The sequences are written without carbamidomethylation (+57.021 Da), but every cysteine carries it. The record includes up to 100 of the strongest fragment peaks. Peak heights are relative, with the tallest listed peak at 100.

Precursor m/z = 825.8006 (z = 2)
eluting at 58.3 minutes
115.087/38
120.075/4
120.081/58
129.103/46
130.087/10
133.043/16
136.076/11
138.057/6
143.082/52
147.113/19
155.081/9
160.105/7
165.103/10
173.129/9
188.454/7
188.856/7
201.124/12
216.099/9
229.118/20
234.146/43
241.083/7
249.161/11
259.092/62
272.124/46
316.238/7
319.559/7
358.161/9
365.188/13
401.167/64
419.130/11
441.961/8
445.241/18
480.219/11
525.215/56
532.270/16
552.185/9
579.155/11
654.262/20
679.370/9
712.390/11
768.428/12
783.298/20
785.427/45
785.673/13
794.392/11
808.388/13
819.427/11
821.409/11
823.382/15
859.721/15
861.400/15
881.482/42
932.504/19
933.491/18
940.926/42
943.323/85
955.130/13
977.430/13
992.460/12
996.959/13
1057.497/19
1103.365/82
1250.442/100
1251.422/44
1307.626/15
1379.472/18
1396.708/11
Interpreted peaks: y1 +K (147.113), y2 +S (234.146), y3 +M (365.188), y4 +C (525.215), y5 +E (654.262), y6 +E (783.298), y7 +C (943.323), y8 +C (1103.365), y8^2+ (552.185), y9 +F (1250.442), y10 +E (1379.472), b1 +[Carbamyl]-V (143.082), b2 +E (272.124), b3 +E (401.167), y1-H2O (129.103), y1-NH3 (130.087), a1 (115.087), int(EE-H2O) (241.083), int(EE) (259.092), int(CCEE) (579.155), F immonium (120.081), C(cam) immonium (133.043)
Peptide candidates:
- [Carbamyl]-VEEFCCEECMSK [near certain, 99%]
Chemical formula: C64H99N17O26S4
Calculated monoisotopic mass: 1649.5830 Da
Precursor error: +2.2 ppm
Share of listed intensity explained: 57%
Protein: Zinc finger MYM-type protein 4 (ZMYM4, Q5VZL5)
Organism: Homo sapiens
Precursor neutral mass: 1649.587 Da
Residues the ladder does not order: none

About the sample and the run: The sample under study is from Homo sapiens. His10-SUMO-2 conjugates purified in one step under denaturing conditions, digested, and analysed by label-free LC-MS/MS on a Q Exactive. The sample: strain: U2OS; treatment: untreated; time: 0 h; extract: His10-SUMO-2 conjugate purification (denaturing). Proteins were cut into peptides with trypsin. Fragment ions were generated by HCD.